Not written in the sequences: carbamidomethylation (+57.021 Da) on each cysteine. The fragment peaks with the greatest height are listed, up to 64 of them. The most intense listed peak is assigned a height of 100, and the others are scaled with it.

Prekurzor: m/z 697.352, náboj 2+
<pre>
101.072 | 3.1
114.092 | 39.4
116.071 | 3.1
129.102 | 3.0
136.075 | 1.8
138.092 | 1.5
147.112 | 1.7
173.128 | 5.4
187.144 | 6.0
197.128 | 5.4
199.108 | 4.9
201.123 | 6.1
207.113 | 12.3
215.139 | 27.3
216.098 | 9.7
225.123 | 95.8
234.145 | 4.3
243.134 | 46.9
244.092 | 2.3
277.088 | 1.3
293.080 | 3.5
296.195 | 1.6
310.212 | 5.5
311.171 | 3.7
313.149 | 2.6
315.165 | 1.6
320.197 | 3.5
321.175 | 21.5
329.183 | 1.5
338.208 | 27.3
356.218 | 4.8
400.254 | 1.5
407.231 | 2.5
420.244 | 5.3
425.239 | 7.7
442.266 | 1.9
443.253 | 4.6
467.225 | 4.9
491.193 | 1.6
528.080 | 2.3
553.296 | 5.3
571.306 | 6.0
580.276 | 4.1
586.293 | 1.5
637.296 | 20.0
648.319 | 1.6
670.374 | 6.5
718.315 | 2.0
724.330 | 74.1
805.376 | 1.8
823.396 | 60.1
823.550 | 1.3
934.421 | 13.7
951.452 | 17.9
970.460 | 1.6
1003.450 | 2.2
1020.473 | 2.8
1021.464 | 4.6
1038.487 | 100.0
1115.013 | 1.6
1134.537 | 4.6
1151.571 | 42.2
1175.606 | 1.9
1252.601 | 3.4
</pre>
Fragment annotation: 147.112 is y1 +K; 234.145 is y2 +S; 321.175 is y3 +S; 420.244 is y4 +V; 580.276 is y5 +C; 637.296 is y6 +G; 724.330 is y7 +S; 823.396 is y8 +V; 951.452 is y9 +Q; 1038.487 is y10 +S; 1151.571 is y11 +I; 243.134 is b2 +[Acetyl]-VT; 356.218 is b3 +I; 443.253 is b4 +S; 571.306 is b5 +Q; 670.374 is b6 +V; 129.102 is y1-H2O; 934.421 is y9-NH3; 467.225 is y9-H2O²⁺; 1020.473 is y10-H2O; 1021.464 is y10-NH3; 1134.537 is y11-NH3; 225.123 is b2-H2O; 338.208 is b3-H2O; 425.239 is b4-H2O; 553.296 is b5-H2O; 114.092 is a1; 215.139 is a2; 173.128 is int. IS-CO; 201.123 is int. IS; 216.098 is int. SQ; 311.171 is int. ISQ-H2O; 315.165 is int. SQV; 329.183 is int. ISQ; 101.072 is immonium Q
ID: [Acetyl]-VTISQVSGCVSSK
Match probability: 0.85
Mods: acetylation on the N-terminus
Elemental formula: C57H100N16O22S
Share of listed intensity explained: 89%
Cleavages seen: 11 of 12
Protein match: SprC (sprC, A1E5U3)
Protein positions: 376-388
Species: Flavobacterium johnsoniae
Observed mass: 1392.689 Da

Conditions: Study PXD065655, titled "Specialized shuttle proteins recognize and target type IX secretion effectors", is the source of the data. The origin of the sample is Flavobacterium johnsoniae. Experimental condition: strain: CJ1827 (streptomycin-resistant derivative of ATCC 17061); material: cell lysate; medium: Casitone Yeast Extract (CYE); extract: anti-GFP co-immunoprecipitation after DSSO cross-linking. enzyme=trypsin. MS instrument: Q Exactive Plus. Fragments with a clear isotope pattern were recalculated as singly charged ions.